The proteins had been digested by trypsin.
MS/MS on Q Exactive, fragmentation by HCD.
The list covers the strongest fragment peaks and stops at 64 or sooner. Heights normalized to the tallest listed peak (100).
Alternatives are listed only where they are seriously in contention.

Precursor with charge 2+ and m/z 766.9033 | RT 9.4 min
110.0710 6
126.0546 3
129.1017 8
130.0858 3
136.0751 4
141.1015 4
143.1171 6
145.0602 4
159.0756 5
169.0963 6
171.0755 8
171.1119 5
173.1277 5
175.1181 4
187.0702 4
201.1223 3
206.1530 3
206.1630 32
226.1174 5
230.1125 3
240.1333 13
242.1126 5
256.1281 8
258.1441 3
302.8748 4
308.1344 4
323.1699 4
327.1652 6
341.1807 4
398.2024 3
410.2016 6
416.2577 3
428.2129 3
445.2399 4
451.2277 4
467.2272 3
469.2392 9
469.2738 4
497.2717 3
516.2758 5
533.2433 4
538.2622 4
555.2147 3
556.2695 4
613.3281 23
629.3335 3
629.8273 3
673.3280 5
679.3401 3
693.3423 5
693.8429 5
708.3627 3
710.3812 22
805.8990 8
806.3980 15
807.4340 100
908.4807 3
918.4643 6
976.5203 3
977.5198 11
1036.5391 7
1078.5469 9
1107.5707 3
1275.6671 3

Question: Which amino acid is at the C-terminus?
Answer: Lysine (K).

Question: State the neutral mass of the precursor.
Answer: Multiplying (m/z − 1.00728) by 2 gives a neutral mass of 1531.792 Da.

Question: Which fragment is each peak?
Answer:
516.28: y6+
613.33: y7+
710.38: y8+
807.43: y9+
1036.54: y11+
1107.57: y12+
1275.67: y14+
171.11: b2+
258.14: b3+
497.27: b6+
129.10: y1-H2O+
130.09: y1-NH3+
918.46: y10-NH3+
629.33: y14-H2O++
629.83: y14-NH3++
240.13: b3-H2O+
708.36: b8-H2O+
806.40: b9-NH3+
143.12: a2+
469.27: a6+
141.10: internal PA-CO
145.06: internal SG
169.10: internal PA
226.12: internal QP
230.11: internal TQ
242.11: internal PSG
256.13: internal SPA
323.17: internal QPP
327.17: internal TQP
341.18: internal PAAT
398.20: internal ATQP
410.20: internal PPSGA
467.23: internal PPSGAG
469.24: internal PAATQ

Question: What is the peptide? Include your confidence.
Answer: AVSPAATQPPPPSGAGK
Probability: 0.99

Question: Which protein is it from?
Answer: Striated muscle-specific serine/threonine-protein kinase (Speg, Q62407), residues 552 to 568.

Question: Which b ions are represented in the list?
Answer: b2, b3 and b6.

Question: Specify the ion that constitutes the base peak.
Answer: m/z 807.4340 is assigned as y9+, that is, the last 9 residues (PPPPSGAGK), charge 1+.